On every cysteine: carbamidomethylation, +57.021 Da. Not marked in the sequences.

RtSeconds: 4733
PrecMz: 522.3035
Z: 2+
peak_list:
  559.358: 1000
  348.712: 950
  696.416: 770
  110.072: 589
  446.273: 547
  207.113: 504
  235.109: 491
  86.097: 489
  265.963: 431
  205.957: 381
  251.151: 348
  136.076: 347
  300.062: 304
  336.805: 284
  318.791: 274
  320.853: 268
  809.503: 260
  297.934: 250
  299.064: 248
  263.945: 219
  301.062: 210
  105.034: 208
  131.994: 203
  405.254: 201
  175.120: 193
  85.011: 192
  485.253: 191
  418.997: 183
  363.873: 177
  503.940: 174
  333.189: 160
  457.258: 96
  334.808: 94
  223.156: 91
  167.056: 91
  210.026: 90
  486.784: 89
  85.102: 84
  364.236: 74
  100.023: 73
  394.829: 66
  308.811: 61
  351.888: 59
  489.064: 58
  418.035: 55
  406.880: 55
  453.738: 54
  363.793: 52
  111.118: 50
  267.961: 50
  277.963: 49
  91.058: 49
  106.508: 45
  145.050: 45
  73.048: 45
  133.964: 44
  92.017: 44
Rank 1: AYLHLIGTR
Confidence: 99%
Mods: none; Elemental formula: C48H78N14O12; Monoisotopic mass: 1042.5924 Da; Explained intensity: 58%; Cleavages seen: 7 of 8; Protein match: 40S ribosomal protein S6 (Tc00.1047053510769.49, Q4DSU0); Protein's organism: Trypanosoma cruzi; Order not shown by the fragments: G7-T8
Marked peaks: 86.10 (immonium L/I), 110.07 (immonium H), 136.08 (immonium Y), 175.12 (y(1)), 207.11 (a(2)), 223.16 (int LH-CO), 235.11 (b(2)), 251.15 (int LH), 333.19 (y(3)), 348.71 (y(6)(2+)), 364.24 (int LHL), 405.25 (y(7)(2+)), 446.27 (y(4)), 457.26 (a(4)), 485.25 (b(4)), 486.78 (y(8)(2+)), 559.36 (y(5)), 696.42 (y(6)), 809.50 (y(7))

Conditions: The study covers Leishmania tarentolae and Trypanosoma cruzi strain CL Brener. The study determines the cryo-EM structure of the 43S pre-initiation complex from Trypanosoma cruzi and compares features with mammals. Mass spectrometry identified the protein composition of purified initiation complexes, including a kinetoplastid-specific DDX60-like helicase. enzyme=trypsin. The spectra were recorded on Q Exactive.